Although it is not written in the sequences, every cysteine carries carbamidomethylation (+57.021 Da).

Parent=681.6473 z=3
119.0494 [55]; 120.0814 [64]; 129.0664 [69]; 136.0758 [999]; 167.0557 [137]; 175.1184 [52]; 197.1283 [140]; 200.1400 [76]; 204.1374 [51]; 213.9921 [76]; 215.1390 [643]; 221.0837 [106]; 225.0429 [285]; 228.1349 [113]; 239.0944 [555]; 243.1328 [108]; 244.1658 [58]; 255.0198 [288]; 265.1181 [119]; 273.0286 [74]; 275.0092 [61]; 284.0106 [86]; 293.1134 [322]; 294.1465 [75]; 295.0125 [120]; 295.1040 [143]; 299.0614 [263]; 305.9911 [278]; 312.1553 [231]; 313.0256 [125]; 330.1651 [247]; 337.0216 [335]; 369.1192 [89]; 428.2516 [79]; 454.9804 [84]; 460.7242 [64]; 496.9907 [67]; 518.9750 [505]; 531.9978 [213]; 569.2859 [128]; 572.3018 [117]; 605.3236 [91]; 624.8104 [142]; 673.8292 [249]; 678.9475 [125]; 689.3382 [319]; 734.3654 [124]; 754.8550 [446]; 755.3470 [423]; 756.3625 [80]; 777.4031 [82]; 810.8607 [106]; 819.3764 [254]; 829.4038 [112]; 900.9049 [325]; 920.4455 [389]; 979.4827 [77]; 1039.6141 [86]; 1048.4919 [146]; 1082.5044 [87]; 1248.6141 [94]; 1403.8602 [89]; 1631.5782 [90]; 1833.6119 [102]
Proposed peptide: EIYEMESLQWENMGKR
ID confidence: 99%
Modifications: none
Calculated monoisotopic mass: 2041.9237 Da
Error: -1.8 ppm
Bond coverage: 10 of 15
Organism: Homo sapiens
Precursor neutral mass: 2041.920 Da
Assigned peaks:
136.08,immonium Y
175.12,y1
215.14,a2
243.13,b2
312.16,internal-ESL-H2O
330.17,internal-ESL
460.72,y7²⁺
605.32,y5
624.81,y10²⁺
689.34,y11²⁺
734.37,y6
754.86,y12²⁺
810.86,y13-NH3²⁺
819.38,y13²⁺
900.90,y14²⁺
920.45,y7
1048.49,y8
1248.61,y10

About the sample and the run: Material from Homo sapiens was analysed. Proteolytic enzyme: trypsin. Fragmentation method: HCD.